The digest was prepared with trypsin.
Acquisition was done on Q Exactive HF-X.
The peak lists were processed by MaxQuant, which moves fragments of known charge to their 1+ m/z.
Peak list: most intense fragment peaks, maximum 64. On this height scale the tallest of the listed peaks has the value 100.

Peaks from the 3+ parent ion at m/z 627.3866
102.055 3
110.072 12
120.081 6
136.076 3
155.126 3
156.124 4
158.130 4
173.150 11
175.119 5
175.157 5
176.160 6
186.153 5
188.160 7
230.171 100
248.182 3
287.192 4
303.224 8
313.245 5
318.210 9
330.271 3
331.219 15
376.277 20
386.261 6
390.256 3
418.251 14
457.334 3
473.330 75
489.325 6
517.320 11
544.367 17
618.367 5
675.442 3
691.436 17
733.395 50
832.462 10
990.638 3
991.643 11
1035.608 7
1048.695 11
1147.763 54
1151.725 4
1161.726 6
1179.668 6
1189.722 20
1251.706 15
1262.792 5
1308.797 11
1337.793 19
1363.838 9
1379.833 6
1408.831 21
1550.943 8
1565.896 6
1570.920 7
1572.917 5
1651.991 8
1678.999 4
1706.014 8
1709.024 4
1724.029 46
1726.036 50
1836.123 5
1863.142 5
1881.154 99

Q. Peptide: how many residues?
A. It has 11 residues.

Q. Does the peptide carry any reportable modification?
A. Yes - a TMT 6/10/11-plex tag on the N-terminus, a TMT 6/10/11-plex tag on K7 and a TMT 6/10/11-plex tag on K11.

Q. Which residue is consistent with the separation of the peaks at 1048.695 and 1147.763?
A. The spacing comes out at 99.068. That corresponds to valine (V), residue mass 99.068.

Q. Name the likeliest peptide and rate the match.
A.
1) [+229.1629]-TSVTDVK[+229.1629]FAPK[+229.1629] (confidence 0.99)

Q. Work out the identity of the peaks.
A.
120.081 → F immonium
230.171 → whole tag
303.224 → a1
331.219 → b1
376.277 → y1
390.256 → a2
418.251 → b2
473.330 → y2
489.325 → a3
517.320 → b3
544.367 → y3
618.367 → b4
675.442 → int VK[+229.1629]FA
691.436 → y4
733.395 → b5
832.462 → b6
1048.695 → y5
1147.763 → y6
1161.726 → a7
1189.722 → b7
1262.792 → y7
1363.838 → y8

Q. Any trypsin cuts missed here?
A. 1 missed: after K7.

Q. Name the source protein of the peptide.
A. Nucleoporin SEH1 (SEH1L, Q96EE3), residues 114 to 124.